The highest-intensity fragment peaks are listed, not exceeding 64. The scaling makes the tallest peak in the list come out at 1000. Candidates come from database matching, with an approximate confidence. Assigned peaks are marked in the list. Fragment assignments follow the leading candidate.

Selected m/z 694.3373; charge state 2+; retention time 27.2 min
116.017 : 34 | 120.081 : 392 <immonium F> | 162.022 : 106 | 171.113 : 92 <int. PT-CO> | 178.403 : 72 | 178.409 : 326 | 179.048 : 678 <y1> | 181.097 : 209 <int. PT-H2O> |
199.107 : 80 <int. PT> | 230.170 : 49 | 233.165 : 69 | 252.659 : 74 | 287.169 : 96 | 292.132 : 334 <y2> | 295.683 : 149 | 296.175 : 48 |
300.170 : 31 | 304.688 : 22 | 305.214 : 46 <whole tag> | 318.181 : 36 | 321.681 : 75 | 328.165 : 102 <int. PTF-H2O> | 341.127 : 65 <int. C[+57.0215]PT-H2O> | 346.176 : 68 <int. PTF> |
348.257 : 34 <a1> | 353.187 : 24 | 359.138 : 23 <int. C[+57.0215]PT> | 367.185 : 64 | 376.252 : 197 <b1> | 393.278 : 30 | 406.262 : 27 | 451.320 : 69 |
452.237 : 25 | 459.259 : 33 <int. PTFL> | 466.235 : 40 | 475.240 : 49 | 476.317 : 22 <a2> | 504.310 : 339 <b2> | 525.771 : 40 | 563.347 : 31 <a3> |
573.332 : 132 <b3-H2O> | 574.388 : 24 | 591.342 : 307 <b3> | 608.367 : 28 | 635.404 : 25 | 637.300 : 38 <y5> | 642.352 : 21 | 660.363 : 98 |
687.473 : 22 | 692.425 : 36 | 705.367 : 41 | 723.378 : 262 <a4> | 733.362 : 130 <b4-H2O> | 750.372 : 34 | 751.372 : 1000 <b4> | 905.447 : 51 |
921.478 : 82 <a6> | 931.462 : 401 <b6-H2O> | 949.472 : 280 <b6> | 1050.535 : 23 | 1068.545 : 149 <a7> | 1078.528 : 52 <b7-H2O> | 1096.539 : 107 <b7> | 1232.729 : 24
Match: [+304.2071]-AQSC[+57.0215]PTFLC[+57.0215] 99%
Formula: C53[13C]7H95N13[15N]2O18S2
Monoisotopic mass: 1386.6596 Da
Explained intensity: 74%
Bond coverage: 7 of 8
Species: Homo sapiens
Observed mass: 1386.660 Da

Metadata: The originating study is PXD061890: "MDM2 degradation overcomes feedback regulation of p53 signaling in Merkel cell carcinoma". Species sampled: Homo sapiens. Digestion enzyme: trypsin. For these measurements the instrument was Orbitrap Fusion Lumos and fragmentation was done by HCD.